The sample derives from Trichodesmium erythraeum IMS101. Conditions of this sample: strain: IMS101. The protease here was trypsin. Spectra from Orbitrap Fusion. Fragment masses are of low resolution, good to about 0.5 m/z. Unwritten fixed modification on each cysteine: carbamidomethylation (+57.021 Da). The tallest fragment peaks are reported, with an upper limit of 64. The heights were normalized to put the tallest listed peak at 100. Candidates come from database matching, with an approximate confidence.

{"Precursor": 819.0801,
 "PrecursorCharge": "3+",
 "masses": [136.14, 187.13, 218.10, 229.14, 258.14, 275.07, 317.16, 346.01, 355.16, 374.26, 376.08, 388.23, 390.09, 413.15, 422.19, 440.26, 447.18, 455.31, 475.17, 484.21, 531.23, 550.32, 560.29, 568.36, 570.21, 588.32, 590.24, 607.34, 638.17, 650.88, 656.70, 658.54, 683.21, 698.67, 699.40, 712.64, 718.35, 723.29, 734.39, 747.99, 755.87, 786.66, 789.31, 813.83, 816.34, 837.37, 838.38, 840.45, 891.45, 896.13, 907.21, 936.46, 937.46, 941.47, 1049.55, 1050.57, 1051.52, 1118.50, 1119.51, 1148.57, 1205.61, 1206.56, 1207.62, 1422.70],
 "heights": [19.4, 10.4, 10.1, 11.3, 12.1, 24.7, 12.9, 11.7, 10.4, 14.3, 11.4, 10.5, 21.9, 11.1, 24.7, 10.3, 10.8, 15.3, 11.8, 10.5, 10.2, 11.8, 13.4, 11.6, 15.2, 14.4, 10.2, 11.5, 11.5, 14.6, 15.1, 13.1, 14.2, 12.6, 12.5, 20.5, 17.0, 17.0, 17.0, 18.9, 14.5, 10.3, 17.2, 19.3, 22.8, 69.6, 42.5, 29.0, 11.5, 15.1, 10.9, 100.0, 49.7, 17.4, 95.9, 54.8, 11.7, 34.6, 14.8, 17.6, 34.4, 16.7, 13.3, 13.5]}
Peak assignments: y2 +QK = 275.07, y3 +F = 422.19, y4 +Q = 550.32, y7 +NNL = 891.45, b4 = 455.31, b5 +I = 568.36, b6 +M = 699.40, b8 +NQ = 941.47, b10 +YT = 1205.61, y2-NH3 = 258.14, y9-H2O = 1118.50, immonium Y = 136.14, b10+i = 1206.56
Proposed sequence: KVQVIMNQYTNNMNNLQFQK - high, 99%
Molecular formula: C106H171N31O32S2
Calculated mass: 2454.2148 Da
Bond coverage: 9 of 19
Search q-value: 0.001
From protein: Uncharacterized protein (Tery_2469, Q111Z5)
Precursor neutral mass: 2454.218 Da